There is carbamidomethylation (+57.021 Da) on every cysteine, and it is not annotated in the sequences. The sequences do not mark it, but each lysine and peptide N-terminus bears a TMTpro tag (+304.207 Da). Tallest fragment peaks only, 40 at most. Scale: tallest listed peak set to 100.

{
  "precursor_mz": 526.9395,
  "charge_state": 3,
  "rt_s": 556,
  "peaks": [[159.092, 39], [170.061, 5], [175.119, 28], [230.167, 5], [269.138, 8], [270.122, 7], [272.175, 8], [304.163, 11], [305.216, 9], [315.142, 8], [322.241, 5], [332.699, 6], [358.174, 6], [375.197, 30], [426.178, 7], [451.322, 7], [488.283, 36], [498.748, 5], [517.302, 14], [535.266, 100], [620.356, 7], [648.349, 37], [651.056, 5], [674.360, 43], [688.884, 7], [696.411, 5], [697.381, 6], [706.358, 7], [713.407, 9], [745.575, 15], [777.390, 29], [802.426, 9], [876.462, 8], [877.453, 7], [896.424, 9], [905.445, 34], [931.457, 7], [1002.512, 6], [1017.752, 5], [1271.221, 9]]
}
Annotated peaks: [(175.12, "y(1) +R"), (304.16, "y(2) +E"), (375.20, "y(3) +A"), (488.28, "y(4) +I"), (674.36, "y(5) +W"), (802.43, "y(6) +Q"), (931.46, "y(7) +E"), (535.27, "b(2) +DD"), (648.35, "b(3) +L"), (777.39, "b(4) +E"), (905.45, "b(5) +Q"), (358.17, "y(3)-NH3"), (620.36, "a(3)"), (877.45, "a(5)"), (315.14, "internal-QW"), (159.09, "Imm-W")]
Interpretation: DDLEQWIAER
Confidence: confident, 99%
Chemical formula: C63[13C]7H108N16[15N]2O23 | Mass error: -2.8 ppm | Bond coverage: 8 of 9 | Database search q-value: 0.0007 | Protein match: Spectrin beta chain, non-erythrocytic 1 (SPTBN1, Q01082) | Position in protein: 1708-1717 | Cleavage: one end was not made by the enzyme

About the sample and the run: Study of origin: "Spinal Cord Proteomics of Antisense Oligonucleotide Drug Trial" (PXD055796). The sample material stems from Homo sapiens. Peptides were generated by digestion with trypsin. Measured on Orbitrap Astral (HCD).